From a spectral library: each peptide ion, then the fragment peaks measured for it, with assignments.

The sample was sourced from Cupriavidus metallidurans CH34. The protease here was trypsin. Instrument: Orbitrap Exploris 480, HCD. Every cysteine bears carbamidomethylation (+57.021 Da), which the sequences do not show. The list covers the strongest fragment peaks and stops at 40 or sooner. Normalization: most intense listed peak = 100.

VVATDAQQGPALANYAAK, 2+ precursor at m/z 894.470
<peaks>
{171.1130, 32}
{171.1494, 57} <a2>
{173.0916, 19} <int(AT)>
{175.1193, 39}
{199.1435, 74} <b2>
{218.1500, 20} <y2>
{254.1505, 29}
{270.1095, 15} <int(ATD-H2O)>
{270.1808, 29} <b3>
{272.1621, 58} <y3-NH3>
{288.1188, 39} <int(ATD)>
{289.1874, 26} <y3>
{315.1293, 18} <int(DAQ)>
{359.1563, 20} <int(ATDA)>
{450.2355, 20}
{458.2245, 16}
{559.7628, 17}
{560.2670, 20}
{566.2950, 35} <y5>
{637.3307, 49} <y6>
{750.4067, 21} <y7>
{754.3558, 14}
{830.4320, 28}
{882.3962, 34}
{883.3822, 28}
{918.5074, 47} <y9>
{975.5255, 100} <y10>
{981.4615, 43}
{1086.5621, 39} <y11-NH3>
{1103.5675, 22} <y11>
{1118.5234, 58}
{1189.5702, 20}
{1190.5492, 35}
{1214.6089, 23} <y12-NH3>
{1231.6182, 20}
{1291.6124, 17}
{1387.6238, 17}
{1404.6445, 32}
{1405.6500, 44}
{1518.7438, 18} <y15>
</peaks>
ID confidence: 99%

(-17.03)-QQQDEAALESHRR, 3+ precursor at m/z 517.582
<peaks>
{175.1185, 41} <y1>
{195.0755, 19}
{212.1026, 36} <a2>
{222.0878, 9} <b2-H2O>
{223.0701, 11} <b2-NH3>
{227.0660, 10} <int(DE-H2O)>
{240.0976, 73} <b2>
{244.0921, 10} <int(QD)>
{245.0759, 12} <int(DE)>
{278.1587, 28} <y4++>
{316.1122, 10} <int(DEA)>
{323.1346, 7}
{338.0974, 7}
{342.6801, 12} <y5++>
{351.1299, 14} <b3-NH3>
{368.1550, 13} <b3>
{399.2220, 27} <y6++>
{426.2281, 8} <y7-NH3++>
{431.8822, 22}
{434.7405, 72} <y7++>
{449.1317, 12}
{461.7480, 11} <y8-NH3++>
{466.1535, 8} <b4-NH3>
{470.2590, 98} <y8++>
{525.7752, 50} <y9-H2O++>
{534.7805, 98} <y9++>
{538.2851, 13} <y4-NH3>
{555.3118, 8} <y4>
{583.2881, 11} <y10-H2O++>
{583.7849, 15} <y10-NH3++>
{592.2936, 100} <y10++>
{638.8049, 11}
{639.3035, 15}
{647.3181, 19} <y11-H2O++>
{647.8118, 61} <y11-NH3++>
{656.3243, 48} <y11++>
{667.3263, 18} <y5-NH3>
{703.3344, 12}
{780.4113, 10} <y6-NH3>
{851.4467, 7} <y7-NH3>
</peaks>
ID confidence: 99%